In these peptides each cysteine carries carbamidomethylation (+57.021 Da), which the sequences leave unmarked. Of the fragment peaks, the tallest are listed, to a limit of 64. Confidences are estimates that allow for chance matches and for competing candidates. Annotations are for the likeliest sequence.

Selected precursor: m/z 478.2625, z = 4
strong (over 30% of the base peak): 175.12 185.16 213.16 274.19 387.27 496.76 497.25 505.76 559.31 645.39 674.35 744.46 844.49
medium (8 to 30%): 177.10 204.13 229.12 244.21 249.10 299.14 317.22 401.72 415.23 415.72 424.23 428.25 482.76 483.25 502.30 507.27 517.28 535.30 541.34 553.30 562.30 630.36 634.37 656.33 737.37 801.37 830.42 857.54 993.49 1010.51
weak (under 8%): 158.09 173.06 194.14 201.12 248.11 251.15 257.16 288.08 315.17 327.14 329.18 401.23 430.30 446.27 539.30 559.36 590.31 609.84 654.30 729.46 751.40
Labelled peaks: 175.12 is y1+, 274.19 is y2+, 387.27 is y3+, 194.14 is y3++, 502.30 is y4+, 559.31 is y5+, 674.35 is y6+, 424.23 is b7++, 1010.51 is b8+, 505.76 is b8++, 562.30 is b9++, 158.09 is y1-NH3+, 257.16 is y2-NH3+, 656.33 is y6-H2O+, 248.11 is b2-H2O+, 249.10 is b2-NH3+, 830.42 is b7-NH3+, 415.23 is b7-H2O++, 415.72 is b7-NH3++, 993.49 is b8-NH3+, 496.76 is b8-H2O++, 497.25 is b8-NH3++, 553.30 is b9-H2O++, 609.84 is b10-H2O++, 173.06 is int DG, 201.12 is int LD-CO, 229.12 is int LD, 288.08 is int DGD
Call: QHTNRPIYLLDGDIVR
Probability: 0.99
Close rivals: n/a
Modified residues: none
Elemental formula: C84H136N26O25
Calculated monoisotopic mass: 1909.0170 Da
Explained intensity: 46%
Bond coverage: 9 of 15
Protein match: adenylyl-sulfate kinase (EHI_179080, C4LUW9)
Protein positions: 328-343
Species: Entamoeba histolytica
Residues the ladder does not order: Q1-I7
Probably co-isolated: VLVSQLIGK (2+, m/z 478.81): 204.13 is y2+, 213.16 is b2+, 317.22 is y3+, 430.30 is y4+, 645.39 is y6+, 744.46 is y7+, 857.54 is y8+

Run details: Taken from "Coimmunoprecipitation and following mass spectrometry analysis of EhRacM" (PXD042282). The biological material was derived from Entamoeba histolytica HM-1:IMSS. The sample: strain: HM-1:IMSS; material: trophozoites; genotype: HA-EhRacM overexpression; treatment: DSP crosslinking; medium: BIS medium; extract: anti-HA co-immunoprecipitation eluate. Digestion: trypsin. The instrument was Orbitrap Fusion Lumos.